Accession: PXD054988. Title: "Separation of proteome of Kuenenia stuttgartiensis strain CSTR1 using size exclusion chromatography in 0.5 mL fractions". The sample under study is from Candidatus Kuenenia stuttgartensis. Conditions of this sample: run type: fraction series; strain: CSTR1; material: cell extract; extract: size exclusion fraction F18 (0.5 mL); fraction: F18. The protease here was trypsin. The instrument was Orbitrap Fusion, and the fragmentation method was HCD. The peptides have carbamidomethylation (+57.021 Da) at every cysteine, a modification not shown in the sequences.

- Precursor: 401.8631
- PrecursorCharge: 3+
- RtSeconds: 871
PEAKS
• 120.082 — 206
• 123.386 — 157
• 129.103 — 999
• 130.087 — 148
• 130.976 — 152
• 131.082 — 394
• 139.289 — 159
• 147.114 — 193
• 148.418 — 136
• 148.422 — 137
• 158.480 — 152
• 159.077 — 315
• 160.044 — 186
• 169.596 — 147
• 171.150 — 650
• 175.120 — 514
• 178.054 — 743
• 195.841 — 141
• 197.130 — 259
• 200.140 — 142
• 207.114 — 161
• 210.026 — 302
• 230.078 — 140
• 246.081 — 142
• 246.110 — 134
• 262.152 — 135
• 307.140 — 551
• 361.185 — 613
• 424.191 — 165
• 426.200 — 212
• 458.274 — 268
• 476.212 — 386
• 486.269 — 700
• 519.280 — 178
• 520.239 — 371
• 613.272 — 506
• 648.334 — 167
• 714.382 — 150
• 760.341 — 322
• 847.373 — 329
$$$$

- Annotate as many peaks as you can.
  175.120  y1 +R
361.185  y3 +GE
476.212  y4 +D
613.272  y5 +H
307.140  y5++
760.341  y6 +F
847.373  y7 +S
424.191  y7++
171.150  a2
246.110  int SAS
120.082  immonium F

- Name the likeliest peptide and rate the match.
  VVSASFHDGER (confidence 0.99)

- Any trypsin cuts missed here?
  None.

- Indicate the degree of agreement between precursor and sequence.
  Referenced to the computed m/z of 401.8633, the error is -0.4 ppm.

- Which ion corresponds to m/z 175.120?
  m/z 175.120: y1, the last residue (R), charge 1+.

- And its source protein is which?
  Uncharacterized protein (KsCSTR_31080, Q1Q532, Kuenenia stuttgartiensis), residues 181 to 191 (not unique: other genes encoding it, 1).